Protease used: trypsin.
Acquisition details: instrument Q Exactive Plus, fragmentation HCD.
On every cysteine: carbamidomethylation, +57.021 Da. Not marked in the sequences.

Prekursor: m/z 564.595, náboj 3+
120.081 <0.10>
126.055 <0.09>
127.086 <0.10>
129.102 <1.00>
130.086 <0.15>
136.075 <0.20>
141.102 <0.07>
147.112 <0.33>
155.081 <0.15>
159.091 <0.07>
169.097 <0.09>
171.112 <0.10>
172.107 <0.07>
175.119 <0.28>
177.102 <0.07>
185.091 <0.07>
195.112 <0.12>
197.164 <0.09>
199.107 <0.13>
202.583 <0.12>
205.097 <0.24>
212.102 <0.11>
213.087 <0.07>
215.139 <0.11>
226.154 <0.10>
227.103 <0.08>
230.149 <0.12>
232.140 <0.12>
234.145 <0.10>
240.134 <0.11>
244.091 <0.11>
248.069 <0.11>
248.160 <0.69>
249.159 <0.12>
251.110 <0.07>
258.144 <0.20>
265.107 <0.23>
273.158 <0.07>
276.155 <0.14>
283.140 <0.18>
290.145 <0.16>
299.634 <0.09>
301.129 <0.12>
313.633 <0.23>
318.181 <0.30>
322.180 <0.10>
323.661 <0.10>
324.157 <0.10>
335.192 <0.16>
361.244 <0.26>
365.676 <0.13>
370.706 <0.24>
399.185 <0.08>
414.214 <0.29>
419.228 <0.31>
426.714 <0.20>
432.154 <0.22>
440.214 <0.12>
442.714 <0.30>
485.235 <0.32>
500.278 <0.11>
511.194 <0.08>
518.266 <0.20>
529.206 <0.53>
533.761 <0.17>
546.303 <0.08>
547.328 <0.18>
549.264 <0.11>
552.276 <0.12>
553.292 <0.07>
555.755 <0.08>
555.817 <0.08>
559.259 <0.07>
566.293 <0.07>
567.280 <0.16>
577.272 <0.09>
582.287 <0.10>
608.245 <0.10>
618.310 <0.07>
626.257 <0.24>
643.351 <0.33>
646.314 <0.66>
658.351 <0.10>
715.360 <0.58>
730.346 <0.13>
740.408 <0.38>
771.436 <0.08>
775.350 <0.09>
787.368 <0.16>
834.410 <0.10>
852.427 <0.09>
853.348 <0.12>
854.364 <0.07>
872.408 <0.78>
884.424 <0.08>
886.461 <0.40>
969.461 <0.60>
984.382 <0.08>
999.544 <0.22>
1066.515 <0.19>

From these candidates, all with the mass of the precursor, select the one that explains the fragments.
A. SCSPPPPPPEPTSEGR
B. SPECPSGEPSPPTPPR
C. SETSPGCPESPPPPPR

SCSPPPPPPEPTSEGR, listed as A. b and y ions with a match: 16 for A, 2 for B and 2 for C.

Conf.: 99%
Marked peaks: 175.119 (y1 +R), 232.140 (y2 +G), 549.264 (y5 +TSE), 646.314 (y6 +P), 323.661 (y6++), 775.350 (y7 +E), 872.408 (y8 +P), 969.461 (y9 +P), 485.235 (y9++), 1066.515 (y10 +P), 533.761 (y10++), 582.287 (y11++ +P), 248.069 (b2 +SC), 432.154 (b4 +SP), 529.206 (b5 +P), 626.257 (b6 +P), 511.194 (b5-H2O), 608.245 (b6-H2O), 324.157 (int. PPE)
Likely co-fragmented peptide: KIDLSHVTSK [z=2] - 147.112 (y1), 234.145 (y2), 335.192 (y3), 658.351 (y6), 771.436 (y7), 886.461 (y8), 999.544 (y9)